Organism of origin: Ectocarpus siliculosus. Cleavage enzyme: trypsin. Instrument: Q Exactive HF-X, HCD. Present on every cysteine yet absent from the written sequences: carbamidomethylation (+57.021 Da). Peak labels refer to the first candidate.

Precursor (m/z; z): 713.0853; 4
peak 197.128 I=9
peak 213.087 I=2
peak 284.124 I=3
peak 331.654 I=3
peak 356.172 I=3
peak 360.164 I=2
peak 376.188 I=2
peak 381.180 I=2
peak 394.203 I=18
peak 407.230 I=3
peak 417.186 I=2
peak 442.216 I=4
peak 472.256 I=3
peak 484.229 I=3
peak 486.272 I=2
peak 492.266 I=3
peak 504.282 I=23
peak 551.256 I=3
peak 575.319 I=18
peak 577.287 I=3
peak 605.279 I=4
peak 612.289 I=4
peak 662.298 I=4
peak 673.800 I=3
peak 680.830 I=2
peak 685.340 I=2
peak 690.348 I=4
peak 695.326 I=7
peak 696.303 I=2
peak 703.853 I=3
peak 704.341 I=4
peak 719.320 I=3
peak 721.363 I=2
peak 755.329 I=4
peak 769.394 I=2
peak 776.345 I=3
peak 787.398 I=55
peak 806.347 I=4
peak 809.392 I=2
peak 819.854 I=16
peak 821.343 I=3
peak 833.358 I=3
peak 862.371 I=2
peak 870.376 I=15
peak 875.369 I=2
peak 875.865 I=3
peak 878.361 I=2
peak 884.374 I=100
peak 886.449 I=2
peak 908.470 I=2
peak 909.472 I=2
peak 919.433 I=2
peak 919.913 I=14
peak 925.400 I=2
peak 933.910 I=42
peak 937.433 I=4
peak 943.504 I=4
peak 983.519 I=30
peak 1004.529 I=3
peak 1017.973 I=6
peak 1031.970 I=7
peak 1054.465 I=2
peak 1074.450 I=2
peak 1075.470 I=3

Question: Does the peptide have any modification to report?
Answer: Nope.

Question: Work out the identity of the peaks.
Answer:
407.230  y3 +PYK
504.282  y4 +P
575.319  y5 +A
690.348  y6 +D
787.398  y7 +P
394.203  y7²⁺
983.519  y9 +PV
492.266  y9²⁺
442.216  b6
605.279  b7 +Y
662.298  b8 +G
331.654  b8²⁺
719.320  b9 +G
360.164  b9²⁺
776.345  b10 +G
833.358  b11 +G
417.186  b11²⁺
673.800  b17²⁺
755.329  b18²⁺ +Y
819.854  b19²⁺ +E
884.374  b20²⁺ +E
933.910  b21²⁺ +V
1031.970  b23²⁺ +PV
486.272  y4-H2O
769.394  y7-H2O
875.369  b20-H2O²⁺
875.865  b20-NH3²⁺
925.400  b21-NH3²⁺
577.287  a7
197.128  internal-VP
213.087  internal-PD
284.124  internal-PDA
381.180  internal-PDAP

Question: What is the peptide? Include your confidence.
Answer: RGGGGGYGGGGGGGGREYEEVPVPDAPPYK
Match confidence: 99%
Other contenders: none

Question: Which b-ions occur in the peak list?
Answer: b6, b7, b8, b9, b10, b11, b17, b18, b19, b20, b21 and b23.

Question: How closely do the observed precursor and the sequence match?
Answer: The m/z calculates to 713.0864, so the error is -1.5 ppm.

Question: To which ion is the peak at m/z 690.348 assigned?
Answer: The ion y6 gives the peak at m/z 690.348; it corresponds to the last 6 residues (DAPPYK), charge 1+.

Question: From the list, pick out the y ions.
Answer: y3, y4, y5, y6, y7 and y9.